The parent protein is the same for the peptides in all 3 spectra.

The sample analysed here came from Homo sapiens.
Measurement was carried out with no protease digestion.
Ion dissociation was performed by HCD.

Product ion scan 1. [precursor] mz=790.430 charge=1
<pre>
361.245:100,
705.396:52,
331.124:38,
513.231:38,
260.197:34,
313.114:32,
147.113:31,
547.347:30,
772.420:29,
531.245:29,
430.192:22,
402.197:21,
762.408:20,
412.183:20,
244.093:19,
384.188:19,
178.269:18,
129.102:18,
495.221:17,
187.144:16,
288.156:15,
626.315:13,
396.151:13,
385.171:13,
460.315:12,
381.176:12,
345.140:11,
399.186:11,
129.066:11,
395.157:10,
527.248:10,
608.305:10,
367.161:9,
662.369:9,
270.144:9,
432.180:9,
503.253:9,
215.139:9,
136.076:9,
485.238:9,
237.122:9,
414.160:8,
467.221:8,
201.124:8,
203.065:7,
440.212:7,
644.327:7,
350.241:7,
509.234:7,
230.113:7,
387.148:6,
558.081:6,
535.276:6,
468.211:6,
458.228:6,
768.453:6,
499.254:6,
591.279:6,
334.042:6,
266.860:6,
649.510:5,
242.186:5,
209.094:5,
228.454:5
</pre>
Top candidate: GADSVTLK (secure)
What each peak is:
y3: 361.245
b4: 331.124
b6-18: 513.231
y2: 260.197
b4-18: 313.114
y1: 147.113
y5: 547.347
prec-18: 772.420
b6: 531.245
b5: 430.192
a5: 402.197
b5-18: 412.183
b3: 244.093
y1-18: 129.102
internal-TL-28: 187.144
internal-SVT: 288.156
b7-18: 626.315
y4: 460.315
b2: 129.066
y6: 662.369
internal-SVT-18: 270.144
internal-TL: 215.139
internal-VT: 201.124
internal-DS: 203.065
b7: 644.327
y2-18: 242.186

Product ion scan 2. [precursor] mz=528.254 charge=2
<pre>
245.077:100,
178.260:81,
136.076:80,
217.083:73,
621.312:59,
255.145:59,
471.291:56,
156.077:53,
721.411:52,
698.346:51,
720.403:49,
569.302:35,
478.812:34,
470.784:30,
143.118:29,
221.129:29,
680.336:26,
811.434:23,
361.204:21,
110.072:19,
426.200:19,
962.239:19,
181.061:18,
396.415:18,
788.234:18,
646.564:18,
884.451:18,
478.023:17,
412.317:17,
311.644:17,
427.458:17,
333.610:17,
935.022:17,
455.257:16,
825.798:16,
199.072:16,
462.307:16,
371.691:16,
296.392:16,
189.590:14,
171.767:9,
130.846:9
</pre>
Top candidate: DEIENSIVH (secure)
What each peak is:
b2: 245.077
a2: 217.083
y2: 255.145
y1: 156.077
y6: 698.346
y5: 569.302
y6-18: 680.336
y7: 811.434
Imm-H: 110.072
y4: 455.257

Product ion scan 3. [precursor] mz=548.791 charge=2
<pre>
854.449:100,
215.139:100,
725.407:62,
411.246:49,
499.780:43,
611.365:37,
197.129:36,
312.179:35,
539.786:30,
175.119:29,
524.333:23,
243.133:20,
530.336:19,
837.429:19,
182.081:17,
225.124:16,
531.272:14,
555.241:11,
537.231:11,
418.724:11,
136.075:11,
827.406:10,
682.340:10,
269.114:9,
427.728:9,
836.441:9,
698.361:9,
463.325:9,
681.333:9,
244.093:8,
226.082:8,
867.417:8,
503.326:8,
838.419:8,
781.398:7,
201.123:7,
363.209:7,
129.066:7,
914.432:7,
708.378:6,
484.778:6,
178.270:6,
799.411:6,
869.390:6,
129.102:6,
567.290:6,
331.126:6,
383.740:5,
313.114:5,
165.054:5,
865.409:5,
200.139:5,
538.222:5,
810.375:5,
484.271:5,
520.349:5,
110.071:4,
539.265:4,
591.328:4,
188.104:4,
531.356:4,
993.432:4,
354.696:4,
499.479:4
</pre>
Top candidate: EIENSIVHR (secure)
What each peak is:
y7: 854.449
a2: 215.139
y6: 725.407
y3: 411.246
y5: 611.365
y2: 312.179
prec-18^2: 539.786
y1: 175.119
y4: 524.333
b2: 243.133
y7-17: 837.429
b2-18: 225.124
b5-18: 555.241
y7-18^2: 418.724
y7^2: 427.728
y7-18: 836.441
internal-EN: 244.093
internal-EN-18: 226.082
internal-SI: 201.123
y6^2: 363.209
y6-17: 708.378
internal-ENS: 331.126
internal-ENS-18: 313.114
y8^2: 484.271
Imm-H: 110.071
y6-17^2: 354.696

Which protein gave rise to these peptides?
U3 small nucleolar RNA-associated protein 6 homolog (UTP6, Q9NYH9).

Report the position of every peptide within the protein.
DEIENSIVH (82-90), EIENSIVHR (83-91), GADSVTLK (470-477).

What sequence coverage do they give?
18 of 597 residues covered (3%).